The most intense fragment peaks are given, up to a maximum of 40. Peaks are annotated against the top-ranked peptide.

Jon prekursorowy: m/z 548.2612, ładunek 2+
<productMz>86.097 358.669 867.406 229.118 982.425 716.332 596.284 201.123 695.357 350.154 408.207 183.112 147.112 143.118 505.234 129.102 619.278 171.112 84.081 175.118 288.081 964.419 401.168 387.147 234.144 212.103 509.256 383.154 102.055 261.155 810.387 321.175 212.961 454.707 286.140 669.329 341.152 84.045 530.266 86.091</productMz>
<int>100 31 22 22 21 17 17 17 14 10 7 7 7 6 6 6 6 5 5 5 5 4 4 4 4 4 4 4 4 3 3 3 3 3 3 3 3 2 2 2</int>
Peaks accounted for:
- y1+, 147.112
- y2+, 234.144
- y3+, 321.175
- y4+, 408.207
- y5+, 509.256
- y6+, 596.284
- y7+, 695.357
- y8+, 810.387
- y9+, 867.406
- y10+, 982.425
- b2+, 229.118
- b3+, 286.140
- b4+, 401.168
- y1-H2O+, 129.102
- y10-H2O+, 964.419
- b4-H2O+, 383.154
- a2+, 201.123
- internal-N(deam)GD, 288.081
- internal-N(deam)GDV, 387.147
- Imm-K-NH3, 84.081
- Imm-L/I, 86.097
Assignment: IN(deam)GDVSTSSSK - confident, 99%
Theoretical neutral mass: 1094.5091 Da | Cleavages seen: 10 of 10 | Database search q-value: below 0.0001 | Taxon: Bos taurus | Precursor neutral mass: 1094.508 Da | Order not fixed by the main ion series: none

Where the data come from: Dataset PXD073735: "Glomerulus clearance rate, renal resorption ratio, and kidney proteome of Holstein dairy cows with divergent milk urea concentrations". Sample origin: Bos taurus. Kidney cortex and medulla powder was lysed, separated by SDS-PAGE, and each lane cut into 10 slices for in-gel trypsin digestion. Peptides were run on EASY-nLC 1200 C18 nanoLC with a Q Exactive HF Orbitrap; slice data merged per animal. Sample details: strain: German Holstein; material: kidney cortex and medulla; medium: total mixed ration, 15% crude protein. Enzyme used for proteolysis: trypsin. Tandem mass spectra were obtained on Q Exactive HF.